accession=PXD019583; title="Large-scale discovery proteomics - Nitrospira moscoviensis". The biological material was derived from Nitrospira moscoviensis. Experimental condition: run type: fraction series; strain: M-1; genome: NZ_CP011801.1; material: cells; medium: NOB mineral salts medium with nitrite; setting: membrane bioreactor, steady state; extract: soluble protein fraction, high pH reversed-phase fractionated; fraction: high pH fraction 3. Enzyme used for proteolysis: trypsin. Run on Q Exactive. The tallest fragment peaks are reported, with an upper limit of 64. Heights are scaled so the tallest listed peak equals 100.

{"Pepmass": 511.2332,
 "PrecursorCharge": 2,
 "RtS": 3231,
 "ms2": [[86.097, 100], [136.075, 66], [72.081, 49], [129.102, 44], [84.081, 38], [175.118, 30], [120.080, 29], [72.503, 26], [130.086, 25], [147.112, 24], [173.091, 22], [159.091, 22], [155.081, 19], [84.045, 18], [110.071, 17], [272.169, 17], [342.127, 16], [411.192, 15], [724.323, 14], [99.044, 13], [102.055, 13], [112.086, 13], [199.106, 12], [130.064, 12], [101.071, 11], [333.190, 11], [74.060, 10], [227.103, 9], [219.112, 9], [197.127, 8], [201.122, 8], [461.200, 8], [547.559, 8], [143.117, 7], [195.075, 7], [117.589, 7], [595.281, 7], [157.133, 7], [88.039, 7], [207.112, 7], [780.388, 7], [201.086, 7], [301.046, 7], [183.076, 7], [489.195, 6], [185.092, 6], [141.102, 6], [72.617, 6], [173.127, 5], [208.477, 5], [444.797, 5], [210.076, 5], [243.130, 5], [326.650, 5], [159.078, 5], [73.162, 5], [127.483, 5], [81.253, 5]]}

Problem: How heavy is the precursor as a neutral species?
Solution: Computed: 1020.452 Da. Method: (m/z − 1.00728) × 2.

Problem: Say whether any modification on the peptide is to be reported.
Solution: None to report.

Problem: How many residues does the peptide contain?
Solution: Number of residues: 8.

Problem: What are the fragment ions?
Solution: 147.112: y1 +K, 333.190: y2 +W, 595.281: y4 +DF, 724.323: y5 +E, 411.192: y6^2+ +P, 201.086: b2 +EA, 129.102: y1-H2O, 130.086: y1-NH3, 183.076: b2-H2O, 102.055: a1, 173.091: a2, 342.127: int PED, 489.195: int PEDF, 84.045: immonium E-H2O, 84.081: immonium K-NH3, 88.039: immonium D, 120.080: immonium F, 159.091: immonium W

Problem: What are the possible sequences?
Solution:
1. EAPEDFWK | firm, 99%